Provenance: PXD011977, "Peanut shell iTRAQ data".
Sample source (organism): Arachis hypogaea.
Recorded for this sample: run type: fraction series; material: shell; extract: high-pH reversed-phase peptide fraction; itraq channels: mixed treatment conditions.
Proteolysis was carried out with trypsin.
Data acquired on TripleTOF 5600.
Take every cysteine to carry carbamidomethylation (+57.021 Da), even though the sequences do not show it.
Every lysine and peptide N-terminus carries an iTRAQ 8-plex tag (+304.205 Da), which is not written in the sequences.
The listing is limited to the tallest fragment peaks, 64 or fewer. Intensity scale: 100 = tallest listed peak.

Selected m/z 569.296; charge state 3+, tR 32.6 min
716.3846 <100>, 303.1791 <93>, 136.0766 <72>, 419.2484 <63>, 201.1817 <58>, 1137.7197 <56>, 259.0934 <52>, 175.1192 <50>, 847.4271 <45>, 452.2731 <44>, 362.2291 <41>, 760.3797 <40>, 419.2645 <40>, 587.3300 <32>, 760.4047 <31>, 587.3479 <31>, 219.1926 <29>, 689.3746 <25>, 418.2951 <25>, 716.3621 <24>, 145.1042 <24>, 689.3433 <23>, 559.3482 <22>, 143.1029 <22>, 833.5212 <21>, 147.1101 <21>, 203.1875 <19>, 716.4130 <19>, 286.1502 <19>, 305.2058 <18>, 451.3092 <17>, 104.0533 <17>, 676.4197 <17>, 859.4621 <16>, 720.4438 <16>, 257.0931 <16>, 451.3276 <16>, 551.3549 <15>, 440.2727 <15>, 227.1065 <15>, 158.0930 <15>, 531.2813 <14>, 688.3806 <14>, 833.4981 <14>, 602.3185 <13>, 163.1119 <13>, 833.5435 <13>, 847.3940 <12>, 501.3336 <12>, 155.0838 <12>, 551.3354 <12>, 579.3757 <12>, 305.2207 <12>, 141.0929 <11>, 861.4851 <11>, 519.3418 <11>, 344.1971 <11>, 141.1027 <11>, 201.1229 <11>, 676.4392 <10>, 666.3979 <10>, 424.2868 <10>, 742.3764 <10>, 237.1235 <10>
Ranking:
1) GGPAEMVASALDQR, 99%
Chemical formula: C64[13C]7H120N21[15N]O24S
Monoisotopic mass: 1704.8772 Da
Cleavages seen: 10 of 13
Assigned peaks: 716.38 [b5], 303.18 [y2], 419.25 [b2], 175.12 [y1], 847.43 [b6], 362.23 [b1], 760.40 [y7], 587.35 [b4], 559.35 [a4], 286.15 [y2-NH3], 104.05 [Imm-M], 859.46 [y8], 158.09 [y1-NH3], 531.28 [y4], 602.32 [y5], 742.38 [y7-H2O]